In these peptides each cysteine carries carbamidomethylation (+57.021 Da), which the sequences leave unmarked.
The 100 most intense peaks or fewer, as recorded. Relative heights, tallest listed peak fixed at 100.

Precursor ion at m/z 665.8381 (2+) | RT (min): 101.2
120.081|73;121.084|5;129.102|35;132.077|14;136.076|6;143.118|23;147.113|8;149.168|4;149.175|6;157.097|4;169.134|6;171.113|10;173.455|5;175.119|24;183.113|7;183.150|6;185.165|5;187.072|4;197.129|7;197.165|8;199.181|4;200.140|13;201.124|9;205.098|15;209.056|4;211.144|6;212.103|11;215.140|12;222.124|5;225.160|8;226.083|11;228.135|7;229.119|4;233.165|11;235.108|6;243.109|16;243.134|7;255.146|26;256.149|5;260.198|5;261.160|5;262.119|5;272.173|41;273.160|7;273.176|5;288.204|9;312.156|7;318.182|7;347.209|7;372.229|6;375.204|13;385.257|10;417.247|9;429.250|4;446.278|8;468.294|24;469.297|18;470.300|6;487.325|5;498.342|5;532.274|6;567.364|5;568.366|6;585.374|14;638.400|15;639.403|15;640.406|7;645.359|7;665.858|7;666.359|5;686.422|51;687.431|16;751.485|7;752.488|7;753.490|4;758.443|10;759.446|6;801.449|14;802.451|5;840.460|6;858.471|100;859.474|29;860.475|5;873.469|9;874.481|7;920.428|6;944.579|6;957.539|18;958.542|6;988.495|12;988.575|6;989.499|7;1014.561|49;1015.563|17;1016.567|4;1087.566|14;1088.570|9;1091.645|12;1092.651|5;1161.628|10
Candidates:
#1 NQVDDLLDEIR picked at isotope +1 | 90%
Mods: none
Calculated monoisotopic mass: 1328.6572 Da
Fragment matches: [(175.12, "y(1)"), (226.08, "b(2)-NH3"), (243.11, "b(2)"), (288.20, "y(2)"), (417.25, "y(3)"), (532.27, "y(4)"), (645.36, "y(5)"), (758.44, "y(6)"), (759.45, "y(6) 13C"), (873.47, "y(7)"), (874.48, "y(7) 13C"), (988.50, "y(8)"), (989.50, "y(8) 13C"), (1087.57, "y(9)"), (1088.57, "y(9) 13C")]
Probably co-isolated: GLFGVGDTSIIPR (2+, m/z 666.37): b(2) 171.11, y(2) 272.17, b(3) 318.18, b(4) 375.20, y(3) 385.26, y(4) 498.34, y(5) 585.37, y(6) 686.42, y(7) 801.45, y(8) 858.47, y(9) 957.54, y(10) 1014.56, y(11) 1161.63

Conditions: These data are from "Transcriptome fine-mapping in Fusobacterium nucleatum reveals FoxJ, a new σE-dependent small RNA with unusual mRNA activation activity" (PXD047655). Biological source: Fusobacterium nucleatum subsp. nucleatum ATCC 23726. Experimental condition: strain: ATCC 23726; material: cells; genome: NZ_CP028109.1. Digestion protease: trypsin. Setup: Orbitrap Fusion, HCD.